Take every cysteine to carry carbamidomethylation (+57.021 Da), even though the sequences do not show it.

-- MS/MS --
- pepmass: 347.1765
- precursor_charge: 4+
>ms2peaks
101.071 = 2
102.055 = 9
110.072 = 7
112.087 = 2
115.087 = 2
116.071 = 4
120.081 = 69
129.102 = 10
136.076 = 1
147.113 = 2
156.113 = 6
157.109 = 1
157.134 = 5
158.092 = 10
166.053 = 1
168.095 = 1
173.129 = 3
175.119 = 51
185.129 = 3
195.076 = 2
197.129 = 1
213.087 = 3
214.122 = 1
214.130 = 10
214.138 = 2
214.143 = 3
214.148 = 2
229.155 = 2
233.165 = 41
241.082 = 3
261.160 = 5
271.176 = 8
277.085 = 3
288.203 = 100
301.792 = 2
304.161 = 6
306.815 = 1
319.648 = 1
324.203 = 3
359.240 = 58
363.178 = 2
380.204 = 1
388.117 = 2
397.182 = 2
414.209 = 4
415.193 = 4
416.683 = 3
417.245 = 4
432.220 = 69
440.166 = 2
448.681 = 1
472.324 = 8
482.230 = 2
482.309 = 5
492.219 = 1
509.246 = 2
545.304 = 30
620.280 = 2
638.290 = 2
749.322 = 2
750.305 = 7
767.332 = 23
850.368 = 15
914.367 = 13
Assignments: imm(E) 102.055, imm(H) 110.072, imm(R-NH3) 112.087, y1-H2O 157.109, internal-LA-CO 157.134, y1-NH3 158.092, y1 175.119, internal-LA 185.129, y2-NH3 271.176, internal-EM(ox) 277.085, y2 288.203, b5^2+ 319.648, y3 359.240, b3-NH3 363.178, b3 380.204, b7-H2O^2+ 448.681, y4 472.324, b4-NH3 492.219, b4 509.246, b5-H2O 620.280, b5 638.290, b6-H2O 749.322, b6-NH3 750.305, b6 767.332, b7-CH4SO 850.368, b7 914.367
Top hit: KNHEEEM(ox)LALR - 0.99
Mods: oxidation on M7
Formula: C57H96N18O20S
Mass error: -0.0 ppm
Share of listed intensity explained: 52%
Cleavages seen: 8 of 10
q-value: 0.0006
From protein: Keratin, type I cytoskeletal 16 (KRT16, P08779)
Protein positions: 253-263

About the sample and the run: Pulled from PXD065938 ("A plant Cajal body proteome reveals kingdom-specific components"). Organism(s): Nicotiana benthamiana. Sample conditions: material: leaf; extract: streptavidin-enriched biotinylated proteins; treatment: biotin labelling; method: Q Exactive HF, top7; pooled peak list. The enzyme used for digestion was trypsin. Note that fragments of known charge are reported as if singly charged.